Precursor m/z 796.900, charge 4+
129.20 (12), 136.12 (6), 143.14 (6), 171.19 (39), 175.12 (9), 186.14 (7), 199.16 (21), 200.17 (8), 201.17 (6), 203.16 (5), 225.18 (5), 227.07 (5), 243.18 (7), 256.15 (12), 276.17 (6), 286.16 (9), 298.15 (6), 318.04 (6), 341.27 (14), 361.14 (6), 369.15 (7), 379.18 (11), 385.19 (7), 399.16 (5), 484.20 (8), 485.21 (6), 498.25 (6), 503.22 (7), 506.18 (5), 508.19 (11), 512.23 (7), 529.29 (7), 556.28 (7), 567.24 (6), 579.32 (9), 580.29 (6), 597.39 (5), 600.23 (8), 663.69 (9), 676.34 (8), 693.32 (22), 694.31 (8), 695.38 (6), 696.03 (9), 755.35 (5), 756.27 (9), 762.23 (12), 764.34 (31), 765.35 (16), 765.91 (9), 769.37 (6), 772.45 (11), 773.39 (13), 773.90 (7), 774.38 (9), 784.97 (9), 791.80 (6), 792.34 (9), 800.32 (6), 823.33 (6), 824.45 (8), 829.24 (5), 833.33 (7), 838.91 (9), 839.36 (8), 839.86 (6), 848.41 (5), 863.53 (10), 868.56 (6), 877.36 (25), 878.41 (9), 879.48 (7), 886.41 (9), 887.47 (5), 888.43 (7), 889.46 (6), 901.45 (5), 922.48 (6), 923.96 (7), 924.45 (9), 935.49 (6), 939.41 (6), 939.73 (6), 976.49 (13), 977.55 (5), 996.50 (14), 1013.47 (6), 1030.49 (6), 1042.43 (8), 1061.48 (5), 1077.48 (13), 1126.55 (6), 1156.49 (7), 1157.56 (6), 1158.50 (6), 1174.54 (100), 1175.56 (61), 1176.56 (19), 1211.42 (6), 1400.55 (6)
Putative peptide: unknown

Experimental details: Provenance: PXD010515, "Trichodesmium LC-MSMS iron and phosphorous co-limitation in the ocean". The sample analysed here came from Trichodesmium erythraeum IMS101. Recorded for this sample: strain: IMS101. Proteolysis was carried out with trypsin. The instrument in this experiment was Orbitrap Fusion. The fragment scans are low resolution (about ±0.5 m/z).